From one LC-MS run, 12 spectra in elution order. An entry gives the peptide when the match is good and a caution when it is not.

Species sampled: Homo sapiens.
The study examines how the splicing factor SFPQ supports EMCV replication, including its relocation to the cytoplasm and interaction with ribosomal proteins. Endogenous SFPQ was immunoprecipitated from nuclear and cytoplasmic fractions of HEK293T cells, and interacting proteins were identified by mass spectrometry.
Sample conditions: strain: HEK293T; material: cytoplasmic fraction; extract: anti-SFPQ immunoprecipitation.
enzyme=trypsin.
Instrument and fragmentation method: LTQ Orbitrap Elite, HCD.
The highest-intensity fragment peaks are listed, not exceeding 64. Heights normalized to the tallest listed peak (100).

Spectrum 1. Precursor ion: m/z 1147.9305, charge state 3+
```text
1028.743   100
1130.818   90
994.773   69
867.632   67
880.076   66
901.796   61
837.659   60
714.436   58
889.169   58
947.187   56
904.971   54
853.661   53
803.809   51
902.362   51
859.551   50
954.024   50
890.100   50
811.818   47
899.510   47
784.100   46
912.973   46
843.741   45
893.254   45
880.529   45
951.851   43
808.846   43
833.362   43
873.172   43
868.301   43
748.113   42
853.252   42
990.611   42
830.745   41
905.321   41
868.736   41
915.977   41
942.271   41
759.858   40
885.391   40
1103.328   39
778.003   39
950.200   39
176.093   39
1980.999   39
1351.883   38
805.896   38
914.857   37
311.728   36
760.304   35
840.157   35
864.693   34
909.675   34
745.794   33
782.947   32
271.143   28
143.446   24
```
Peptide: no reliable match

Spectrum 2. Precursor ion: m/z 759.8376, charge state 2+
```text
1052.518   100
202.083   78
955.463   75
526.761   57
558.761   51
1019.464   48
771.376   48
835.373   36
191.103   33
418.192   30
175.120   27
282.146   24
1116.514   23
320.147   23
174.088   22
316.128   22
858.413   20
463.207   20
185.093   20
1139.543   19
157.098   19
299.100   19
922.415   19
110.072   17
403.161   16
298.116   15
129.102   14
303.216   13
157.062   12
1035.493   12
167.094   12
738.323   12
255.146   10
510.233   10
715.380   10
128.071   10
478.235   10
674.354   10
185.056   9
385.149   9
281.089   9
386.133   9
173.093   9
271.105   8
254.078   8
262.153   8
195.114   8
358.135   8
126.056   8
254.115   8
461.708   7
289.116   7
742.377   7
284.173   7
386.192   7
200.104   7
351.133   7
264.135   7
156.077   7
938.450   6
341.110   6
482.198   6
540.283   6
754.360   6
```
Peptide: NSNSPPSPSSM(ox)NQR, 99%
Elemental formula: C58H95N21O25S; Precursor mass error: +5.1 ppm
Labelled peaks:
1052.518,y10-CH4SO
202.083,b2
955.463,y9-CH4SO
526.761,y10-CH4SO++
558.761,y10++
1019.464,y9
771.376,y7-CH4SO
835.373,y7
418.192,y7++
175.120,y1
282.146,int. SPP
1116.514,y10
174.088,a2
316.128,b3
858.413,y8-CH4SO
1139.543,y11-CH4SO
299.100,b3-NH3
922.415,y8
403.161,b4
298.116,b3-H2O
738.323,y6
510.233,y9++
478.235,y9-CH4SO++
185.056,b2-NH3
385.149,b4-H2O
386.133,b4-NH3
271.105,int. SNS-H2O
461.708,y8++
289.116,int. SNS
386.192,y7-CH4SO++
264.135,int. SPP-H2O
482.198,b5-H2O

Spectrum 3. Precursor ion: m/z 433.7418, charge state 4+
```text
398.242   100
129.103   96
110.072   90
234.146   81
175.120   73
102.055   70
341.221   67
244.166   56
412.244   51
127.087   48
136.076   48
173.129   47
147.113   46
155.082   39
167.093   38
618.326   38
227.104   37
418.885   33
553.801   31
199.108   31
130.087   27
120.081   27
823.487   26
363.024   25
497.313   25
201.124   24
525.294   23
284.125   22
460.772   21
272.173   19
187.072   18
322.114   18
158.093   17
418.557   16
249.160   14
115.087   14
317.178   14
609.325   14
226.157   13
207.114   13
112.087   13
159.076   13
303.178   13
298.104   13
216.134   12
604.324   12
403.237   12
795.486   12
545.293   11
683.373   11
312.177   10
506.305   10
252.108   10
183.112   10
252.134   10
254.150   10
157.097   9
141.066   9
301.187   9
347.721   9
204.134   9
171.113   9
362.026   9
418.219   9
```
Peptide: KRKPSPEPEGEVGPPK, 99%
Elemental formula: C76H126N22O24; Precursor mass error: +3.8 ppm
Labelled peaks:
398.242,y4
129.103,y1-H2O
102.055,E immonium
341.221,y3
244.166,y2
412.244,b7++
147.113,y1
618.326,b11++
553.801,b10++
130.087,y1-NH3
823.487,b7
497.313,y5
525.294,b9++
284.125,int. PEG
460.772,b8++
249.160,y5++
609.325,y6-NH3
226.157,y2-H2O
112.087,R-NH3 immonium
403.237,b7-H2O++
795.486,a7
545.293,b10-NH3++
683.373,y7
252.134,int. GPP
254.150,int. VGP
347.721,b6++
171.113,y3++

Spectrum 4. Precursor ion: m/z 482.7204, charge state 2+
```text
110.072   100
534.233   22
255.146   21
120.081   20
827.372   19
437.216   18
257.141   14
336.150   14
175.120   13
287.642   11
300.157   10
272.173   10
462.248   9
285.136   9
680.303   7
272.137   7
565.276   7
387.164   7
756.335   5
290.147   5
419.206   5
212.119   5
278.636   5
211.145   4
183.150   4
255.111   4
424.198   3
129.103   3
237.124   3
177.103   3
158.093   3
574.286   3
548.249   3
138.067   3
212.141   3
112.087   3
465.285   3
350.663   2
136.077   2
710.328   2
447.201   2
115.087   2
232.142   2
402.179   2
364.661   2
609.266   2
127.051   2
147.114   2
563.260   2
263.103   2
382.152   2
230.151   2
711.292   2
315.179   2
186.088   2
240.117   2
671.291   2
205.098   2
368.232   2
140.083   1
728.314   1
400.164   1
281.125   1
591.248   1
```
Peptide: RDDKC(cam)DR, 80%
Labelled peaks:
175.120,y1
272.137,b2
387.164,b3
290.147,y2
255.111,b2-NH3
158.093,y1-NH3
112.087,R-NH3 immonium
281.125,y4-NH3++

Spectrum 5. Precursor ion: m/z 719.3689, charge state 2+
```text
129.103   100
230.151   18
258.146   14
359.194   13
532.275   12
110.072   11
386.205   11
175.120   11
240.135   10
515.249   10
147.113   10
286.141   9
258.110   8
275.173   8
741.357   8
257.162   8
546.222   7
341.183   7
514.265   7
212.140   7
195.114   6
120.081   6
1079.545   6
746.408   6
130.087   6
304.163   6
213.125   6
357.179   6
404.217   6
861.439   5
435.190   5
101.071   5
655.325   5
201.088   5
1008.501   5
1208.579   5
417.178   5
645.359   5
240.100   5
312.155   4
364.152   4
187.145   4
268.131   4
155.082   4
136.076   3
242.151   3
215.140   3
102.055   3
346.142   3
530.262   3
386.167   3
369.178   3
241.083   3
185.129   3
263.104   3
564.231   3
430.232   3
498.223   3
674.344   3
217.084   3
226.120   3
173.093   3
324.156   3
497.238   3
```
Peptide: TKEAFDTIQEQK, 99%
Elemental formula: C62H100N16O23; Precursor mass error: +5.9 ppm
Labelled peaks:
129.103,y1-H2O
230.151,b2
258.146,y2-NH3
359.194,b3
532.275,y4
386.205,y3-H2O
515.249,y4-NH3
147.113,y1
275.173,y2
257.162,y2-H2O
341.183,b3-H2O
514.265,y4-H2O
212.140,b2-H2O
120.081,F immonium
1079.545,y9
746.408,y6
130.087,y1-NH3
213.125,b2-NH3
404.217,y3
861.439,y7
435.190,int. AFDT
101.071,Q immonium
1008.501,y8
1208.579,y10
645.359,y5
364.152,int. FDT
102.055,E immonium
346.142,int. FDT-H2O
386.167,int. QEQ
430.232,b4

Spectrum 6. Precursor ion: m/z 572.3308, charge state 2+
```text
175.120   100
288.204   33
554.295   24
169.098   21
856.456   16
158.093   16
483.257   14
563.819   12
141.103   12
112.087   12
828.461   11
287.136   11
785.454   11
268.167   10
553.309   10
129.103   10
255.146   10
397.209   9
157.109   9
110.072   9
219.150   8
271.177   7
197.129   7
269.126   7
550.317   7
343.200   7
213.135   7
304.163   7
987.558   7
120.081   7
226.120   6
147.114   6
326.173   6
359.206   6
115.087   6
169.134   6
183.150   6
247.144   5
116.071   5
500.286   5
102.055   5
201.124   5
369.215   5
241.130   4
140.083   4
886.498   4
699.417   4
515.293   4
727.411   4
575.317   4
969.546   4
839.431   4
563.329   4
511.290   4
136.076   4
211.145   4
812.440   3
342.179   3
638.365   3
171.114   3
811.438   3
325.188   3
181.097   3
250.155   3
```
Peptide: RTTPLSAEIR, 99%
Elemental formula: C48H86N16O16; Precursor mass error: +5.5 ppm
Labelled peaks:
175.120,y1
288.204,y2
856.456,b8
158.093,y1-NH3
563.819,precursor-NH3++
112.087,R-NH3 immonium
828.461,a8
785.454,y7
157.109,y1-H2O
271.177,y2-NH3
987.558,y9
359.206,b3
183.150,int. PL-CO
102.055,E immonium
201.124,int. LS
369.215,int. PLSA
241.130,b2-NH3
886.498,y8
699.417,a7
727.411,b7
575.317,y5
969.546,b9
839.431,b8-NH3
563.329,precursor-H2O++
211.145,int. PL
342.179,b3-NH3
638.365,b6-H2O

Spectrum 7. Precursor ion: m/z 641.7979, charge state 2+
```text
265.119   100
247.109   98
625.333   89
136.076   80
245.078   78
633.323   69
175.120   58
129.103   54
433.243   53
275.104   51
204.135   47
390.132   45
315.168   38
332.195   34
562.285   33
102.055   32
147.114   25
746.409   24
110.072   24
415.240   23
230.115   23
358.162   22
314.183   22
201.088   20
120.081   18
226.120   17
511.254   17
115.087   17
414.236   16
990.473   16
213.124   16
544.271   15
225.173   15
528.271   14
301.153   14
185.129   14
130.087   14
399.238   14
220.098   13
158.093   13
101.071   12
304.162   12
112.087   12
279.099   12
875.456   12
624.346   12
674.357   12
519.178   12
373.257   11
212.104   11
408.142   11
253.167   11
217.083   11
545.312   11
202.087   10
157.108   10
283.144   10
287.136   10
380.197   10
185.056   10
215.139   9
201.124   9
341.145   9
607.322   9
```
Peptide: EYDELAETQGK, 99%
Elemental formula: C54H83N13O23; Precursor mass error: +6.8 ppm
Labelled peaks:
265.119,a2
136.076,Y immonium
245.078,int. DE
633.323,y6
129.103,y1-H2O
433.243,y4
275.104,b2-H2O
204.135,y2
390.132,b3-H2O
315.168,y3-NH3
332.195,y3
562.285,y5
102.055,a1
147.114,y1
746.409,y7
230.115,int. TQ
358.162,int. DEL
314.183,y3-H2O
201.088,int. AE
990.473,y9
544.271,y5-H2O
185.129,int. LA
130.087,y1-NH3
101.071,Q immonium
279.099,int. YD
875.456,y8
519.178,b4-H2O
212.104,int. TQ-H2O
408.142,b3
217.083,int. DE-CO
287.136,int. TQG

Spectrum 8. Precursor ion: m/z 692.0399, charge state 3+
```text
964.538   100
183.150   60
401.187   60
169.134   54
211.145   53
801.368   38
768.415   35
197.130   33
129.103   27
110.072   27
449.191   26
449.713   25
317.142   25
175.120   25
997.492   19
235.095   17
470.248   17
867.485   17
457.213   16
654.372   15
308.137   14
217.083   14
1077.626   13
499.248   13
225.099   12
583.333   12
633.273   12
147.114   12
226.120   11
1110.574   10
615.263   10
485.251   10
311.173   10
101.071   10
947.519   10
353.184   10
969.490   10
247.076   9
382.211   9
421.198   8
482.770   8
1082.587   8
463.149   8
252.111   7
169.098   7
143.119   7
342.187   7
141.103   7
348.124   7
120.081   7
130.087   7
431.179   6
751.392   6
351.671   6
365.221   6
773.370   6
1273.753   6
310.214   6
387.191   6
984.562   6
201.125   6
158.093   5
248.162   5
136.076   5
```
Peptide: HSSHPSPAPVLPVNALGHTR, 99%
Elemental formula: C91H144N30O26; Precursor mass error: +5.3 ppm
Labelled peaks:
964.538,y9
183.150,int. LP-CO
401.187,b8++
169.134,int. PV-CO
211.145,int. LP
801.368,b8
768.415,y7
197.130,int. PV
110.072,H immonium
449.191,b4
449.713,b9++
317.142,b6++
175.120,y1
997.492,b10
470.248,y4
867.485,y8
654.372,y6
308.137,b6-H2O++
1077.626,y10
499.248,b10++
225.099,b2
583.333,y5
633.273,b6
1110.574,b11
615.263,b6-H2O
311.173,int. PVN
947.519,y9-NH3
353.184,int. PSPA
969.490,a10
382.211,int. PVNA
421.198,a4
482.770,y9++
169.098,int. PA
141.103,int. PA-CO
431.179,b4-H2O
751.392,y7-NH3
365.221,int. PAPV
773.370,a8
1273.753,y12
310.214,int. PVL
158.093,y1-NH3

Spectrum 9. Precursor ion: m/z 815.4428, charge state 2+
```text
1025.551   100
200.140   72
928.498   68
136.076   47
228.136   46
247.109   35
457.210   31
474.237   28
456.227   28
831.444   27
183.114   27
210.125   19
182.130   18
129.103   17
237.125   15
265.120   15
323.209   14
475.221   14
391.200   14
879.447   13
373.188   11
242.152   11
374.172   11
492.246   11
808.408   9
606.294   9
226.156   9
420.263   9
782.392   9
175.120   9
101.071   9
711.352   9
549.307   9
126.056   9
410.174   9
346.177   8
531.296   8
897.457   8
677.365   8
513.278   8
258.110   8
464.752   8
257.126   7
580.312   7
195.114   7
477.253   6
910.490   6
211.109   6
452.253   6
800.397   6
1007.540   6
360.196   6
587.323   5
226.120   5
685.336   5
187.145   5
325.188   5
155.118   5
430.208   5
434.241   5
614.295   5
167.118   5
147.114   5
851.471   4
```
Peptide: no reliable match

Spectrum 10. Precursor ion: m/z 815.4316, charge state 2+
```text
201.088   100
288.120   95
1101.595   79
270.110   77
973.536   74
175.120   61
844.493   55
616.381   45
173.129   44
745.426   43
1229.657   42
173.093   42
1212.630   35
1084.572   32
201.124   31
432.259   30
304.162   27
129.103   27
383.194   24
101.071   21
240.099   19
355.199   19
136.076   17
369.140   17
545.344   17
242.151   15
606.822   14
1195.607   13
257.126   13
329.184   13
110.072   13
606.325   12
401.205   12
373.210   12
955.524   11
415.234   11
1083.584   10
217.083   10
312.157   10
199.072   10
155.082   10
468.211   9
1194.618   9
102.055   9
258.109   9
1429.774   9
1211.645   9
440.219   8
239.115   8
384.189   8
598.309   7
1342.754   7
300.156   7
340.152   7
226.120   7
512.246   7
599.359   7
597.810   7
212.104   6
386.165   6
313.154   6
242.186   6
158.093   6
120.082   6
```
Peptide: AESLQQEVEALKER, 99%
Elemental formula: C68H116N20O26; Precursor mass error: +7.2 ppm
Labelled peaks:
201.088,b2
288.120,b3
1101.595,y9
270.110,b3-H2O
973.536,y8
175.120,y1
844.493,y7
616.381,y5
173.129,int. SL-CO
745.426,y6
1229.657,y10
173.093,a2
1212.630,y10-NH3
1084.572,y9-NH3
201.124,int. SL
432.259,y3
304.162,y2
383.194,b4-H2O
101.071,Q immonium
240.099,int. QE-H2O
545.344,y4
242.151,int. LQ
606.822,y10-NH3++
257.126,int. QQ
329.184,int. SLQ
606.325,y10-H2O++
401.205,b4
373.210,a4
955.524,y8-H2O
415.234,y3-NH3
1083.584,y9-H2O
217.083,int. ES
199.072,int. ES-H2O
102.055,E immonium
258.109,int. QE
1429.774,y12
1211.645,y10-H2O
300.156,int. VEA
599.359,y5-NH3
242.186,int. LK
158.093,y1-NH3

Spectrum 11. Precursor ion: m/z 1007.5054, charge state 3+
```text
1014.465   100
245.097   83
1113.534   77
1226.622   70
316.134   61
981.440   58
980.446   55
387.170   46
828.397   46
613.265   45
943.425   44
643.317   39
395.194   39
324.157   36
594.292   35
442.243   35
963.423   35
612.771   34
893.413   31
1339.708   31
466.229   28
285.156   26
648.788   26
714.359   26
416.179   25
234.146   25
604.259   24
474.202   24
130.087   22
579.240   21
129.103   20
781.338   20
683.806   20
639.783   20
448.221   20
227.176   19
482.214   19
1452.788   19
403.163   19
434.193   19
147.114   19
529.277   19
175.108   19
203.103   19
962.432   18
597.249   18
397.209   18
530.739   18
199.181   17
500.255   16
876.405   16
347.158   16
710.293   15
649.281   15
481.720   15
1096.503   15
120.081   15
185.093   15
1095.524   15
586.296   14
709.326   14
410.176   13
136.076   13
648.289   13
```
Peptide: TTPPEAAQNGQSPM(ox)AALILVADNAGGSHASK, 99%
Elemental formula: C126H206N38O46S; Precursor mass error: +9.1 ppm
Labelled peaks:
1014.465,y11
1113.534,y12
1226.622,y13
316.134,int. PM(ox)A
387.170,int. PM(ox)AA
828.397,y9
943.425,y10
643.317,y7
395.194,int. PPEA
324.157,int. PPE
594.292,int. PPEAAQ
442.243,y4
893.413,b9-NH3
1339.708,y14
466.229,int. PPEAA
714.359,y8
234.146,y2
130.087,y1-NH3
129.103,y1-H2O
1452.788,y15
147.114,y1
529.277,y5
175.108,a2
203.103,b2
397.209,b4
500.255,int. PM(ox)AAL
1096.503,y12-NH3
185.093,b2-H2O
1095.524,b11
586.296,y6

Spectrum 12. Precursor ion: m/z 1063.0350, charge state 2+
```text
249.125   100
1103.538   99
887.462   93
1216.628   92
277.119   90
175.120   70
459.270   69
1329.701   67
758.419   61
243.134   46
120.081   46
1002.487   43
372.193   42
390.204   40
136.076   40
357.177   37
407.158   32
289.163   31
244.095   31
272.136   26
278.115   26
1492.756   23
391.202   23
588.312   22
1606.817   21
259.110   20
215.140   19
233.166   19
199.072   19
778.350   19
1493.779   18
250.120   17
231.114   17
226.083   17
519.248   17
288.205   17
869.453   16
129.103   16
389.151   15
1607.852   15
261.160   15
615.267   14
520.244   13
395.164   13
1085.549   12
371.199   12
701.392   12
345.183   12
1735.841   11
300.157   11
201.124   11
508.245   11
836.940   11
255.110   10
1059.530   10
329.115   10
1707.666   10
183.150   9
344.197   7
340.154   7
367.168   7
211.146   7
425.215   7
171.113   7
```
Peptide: no peptide assigned